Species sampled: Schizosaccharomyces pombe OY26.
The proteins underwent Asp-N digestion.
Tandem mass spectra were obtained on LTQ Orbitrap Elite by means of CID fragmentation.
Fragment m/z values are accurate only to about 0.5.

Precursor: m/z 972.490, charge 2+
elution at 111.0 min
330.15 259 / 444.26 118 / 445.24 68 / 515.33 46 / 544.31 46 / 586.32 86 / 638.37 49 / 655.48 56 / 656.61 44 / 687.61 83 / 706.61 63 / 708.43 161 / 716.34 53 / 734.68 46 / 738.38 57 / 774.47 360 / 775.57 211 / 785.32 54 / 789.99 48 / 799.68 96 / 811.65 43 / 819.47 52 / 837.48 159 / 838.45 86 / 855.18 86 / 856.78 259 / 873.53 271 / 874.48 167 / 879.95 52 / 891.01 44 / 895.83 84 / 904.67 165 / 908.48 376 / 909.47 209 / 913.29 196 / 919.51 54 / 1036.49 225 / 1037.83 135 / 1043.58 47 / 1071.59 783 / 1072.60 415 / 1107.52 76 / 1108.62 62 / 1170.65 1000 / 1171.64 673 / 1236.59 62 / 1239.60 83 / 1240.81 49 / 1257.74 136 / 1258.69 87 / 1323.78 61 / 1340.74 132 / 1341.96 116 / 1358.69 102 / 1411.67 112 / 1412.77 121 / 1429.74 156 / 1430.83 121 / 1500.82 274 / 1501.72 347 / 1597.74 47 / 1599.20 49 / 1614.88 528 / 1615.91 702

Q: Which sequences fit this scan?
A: DALTHAVEAYVSTAANPIT (prob. 99%)

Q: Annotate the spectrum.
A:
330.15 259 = y3 / 444.26 118 = y4 / 445.24 68 = ? / 515.33 46 = y5 / 544.31 46 = ? / 586.32 86 = y6 / 638.37 49 = ? / 655.48 56 = ? / 656.61 44 = ? / 687.61 83 = y7 / 706.61 63 = ? / 708.43 161 = b7 / 716.34 53 = ? / 734.68 46 = ? / 738.38 57 = ? / 774.47 360 = y8 / 775.57 211 = y8 isotope / 785.32 54 = ? / 789.99 48 = ? / 799.68 96 = ? / 811.65 43 = ? / 819.47 52 = b8-H2O / 837.48 159 = b8 / 838.45 86 = b8 isotope / 855.18 86 = ? / 856.78 259 = b17++ / 873.53 271 = y9 / 874.48 167 = y9 isotope / 879.95 52 = ? / 891.01 44 = ? / 895.83 84 = ? / 904.67 165 = ? / 908.48 376 = b9 / 909.47 209 = b9 isotope / 913.29 196 = b18++ / 919.51 54 = ? / 1036.49 225 = y10 / 1037.83 135 = ? / 1043.58 47 = a10 / 1071.59 783 = b10 / 1072.60 415 = b10 isotope / 1107.52 76 = y11 / 1108.62 62 = y11 isotope / 1170.65 1000 = b11 / 1171.64 673 = b11 isotope / 1236.59 62 = y12 / 1239.60 83 = b12-H2O / 1240.81 49 = ? / 1257.74 136 = b12 / 1258.69 87 = b12 isotope / 1323.78 61 = ? / 1340.74 132 = b13-H2O / 1341.96 116 = ? / 1358.69 102 = b13 / 1411.67 112 = b14-H2O / 1412.77 121 = ? / 1429.74 156 = b14 / 1430.83 121 = b14 isotope / 1500.82 274 = b15 / 1501.72 347 = ? / 1597.74 47 = b16-NH3 / 1599.20 49 = ? / 1614.88 528 = b16 / 1615.91 702 = ?